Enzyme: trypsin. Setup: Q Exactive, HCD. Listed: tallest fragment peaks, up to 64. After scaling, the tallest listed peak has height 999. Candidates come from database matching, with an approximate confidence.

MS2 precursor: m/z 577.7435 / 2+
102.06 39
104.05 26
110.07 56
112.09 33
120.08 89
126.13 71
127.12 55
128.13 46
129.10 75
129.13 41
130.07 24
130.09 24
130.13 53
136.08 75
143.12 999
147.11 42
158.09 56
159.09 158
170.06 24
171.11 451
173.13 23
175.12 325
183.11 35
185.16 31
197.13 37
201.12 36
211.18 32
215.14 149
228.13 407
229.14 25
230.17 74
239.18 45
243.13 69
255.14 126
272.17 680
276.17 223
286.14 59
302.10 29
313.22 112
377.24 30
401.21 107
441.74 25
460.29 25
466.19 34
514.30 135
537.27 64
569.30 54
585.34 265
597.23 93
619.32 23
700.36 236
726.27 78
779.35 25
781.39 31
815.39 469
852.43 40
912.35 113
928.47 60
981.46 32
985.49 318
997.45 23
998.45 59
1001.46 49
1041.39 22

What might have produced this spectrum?
LEWEMMC(+57.02)R
Certainty: confident

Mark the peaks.
102.06 imm. E, 104.05 imm. M, 112.09 imm. R-NH3, 158.09 y1-NH3, 159.09 imm. W, 175.12 y1, 215.14 a2, 243.13 b2, 401.21 a3, 466.19 y3, 597.23 y4, 726.27 y5, 912.35 y6, 1041.39 y7

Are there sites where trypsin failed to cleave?
Missed cleavages: none.

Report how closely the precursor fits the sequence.
Using the theoretical m/z of 577.7432, one obtains an error of +0.5 ppm.

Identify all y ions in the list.
y1, y3, y4, y5, y6 and y7.

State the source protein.
RRP15-like protein (RRP15, Q9Y3B9), residues 140 to 147.